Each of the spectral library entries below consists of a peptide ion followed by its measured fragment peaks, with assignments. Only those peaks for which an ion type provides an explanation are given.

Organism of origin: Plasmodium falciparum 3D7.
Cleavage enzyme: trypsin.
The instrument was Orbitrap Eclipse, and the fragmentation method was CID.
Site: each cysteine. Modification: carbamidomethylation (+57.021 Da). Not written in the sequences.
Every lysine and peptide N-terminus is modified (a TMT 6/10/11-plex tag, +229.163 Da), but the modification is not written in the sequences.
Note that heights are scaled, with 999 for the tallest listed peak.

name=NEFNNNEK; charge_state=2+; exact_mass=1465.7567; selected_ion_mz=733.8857
m/z	RelativeIntensity	assignment
230.170	43	intact tag
316.218	13	a1
344.213	59	b1
376.276	107	y1
445.262	34	a2
473.256	125	b2
505.318	40	y2
592.330	16	a3
619.362	49	y3
620.325	68	b3
724.879	131	precursor-H2O 2+
725.373	999	precursor-NH3 2+
830.422	19	y5-NH3
847.448	67	y5
848.412	40	b5
962.454	42	b6
994.516	172	y6
1063.504	17	a7
1091.496	137	b7
1105.547	17	y7-H2O
1123.558	73	y7
END
Match confidence: 99%

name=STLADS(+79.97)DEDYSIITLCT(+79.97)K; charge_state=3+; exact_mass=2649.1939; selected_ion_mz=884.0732
m/z	RelativeIntensity	assignment
376.276	173	y1
459.313	143	y2-H3PO4
466.230	119	y5 2+
522.772	115	y6 2+
531.335	42	b3
557.290	103	y2
579.316	44	y7 2+
602.372	30	b4
619.344	187	y3-H3PO4
622.830	37	y8 2+
699.309	55	y3-H2O
700.295	242	y3-NH3
717.321	902	y3
786.418	33	b6-H3PO4
830.405	510	y4
833.473	43	y5-H3PO4
931.453	999	y5
1044.537	451	y6
1128.466	58	b8
1157.621	48	y7
1243.495	201	b9
1244.654	46	y8
1406.556	182	b10
1475.578	317	b11-H2O
1493.589	88	b11
1588.663	106	b12-H2O
1606.671	102	b12
1719.756	156	b13
END
Match confidence: 99%